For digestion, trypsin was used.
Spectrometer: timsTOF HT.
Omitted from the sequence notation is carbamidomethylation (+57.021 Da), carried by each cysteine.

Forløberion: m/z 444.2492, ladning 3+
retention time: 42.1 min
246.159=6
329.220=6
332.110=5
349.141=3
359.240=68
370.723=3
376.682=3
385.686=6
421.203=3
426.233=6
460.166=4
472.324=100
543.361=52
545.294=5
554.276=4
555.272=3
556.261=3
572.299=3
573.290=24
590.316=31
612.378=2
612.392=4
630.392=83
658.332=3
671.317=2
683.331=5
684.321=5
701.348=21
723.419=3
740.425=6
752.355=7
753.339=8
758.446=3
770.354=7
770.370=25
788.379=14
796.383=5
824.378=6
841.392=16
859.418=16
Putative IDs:
1. KLSDEQSALIAR | very strong
PTMs: none
Monoisotopic mass: 1329.7252 Da
Error: +0.4 ppm
Explained intensity: 81%
Bond coverage: 7 of 11
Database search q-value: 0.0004
Protein match: Uncharacterized protein (A0A6M4B9T0)
Protein positions: 147-158
Neutral mass: 1329.726 Da
Residues whose order the peaks leave open: K1-S3, D4-E5, A11-R12
Peak identities:
ion	m/z
y2	246.159
b3	329.220
int SDE	332.110
y3	359.240
y7-H2O²⁺	370.723
b7-H2O²⁺	385.686
b8-H2O²⁺	421.203
b4-H2O	426.233
int SDEQ	460.166
y4	472.324
y5	543.361
a5	545.294
b5-H2O	555.272
b5-NH3	556.261
b5	573.290
y6-H2O	612.378
y6	630.392
b6-H2O	683.331
b6-NH3	684.321
b6	701.348
y7	758.446
b7-H2O	770.370
b7	788.379
b8	859.418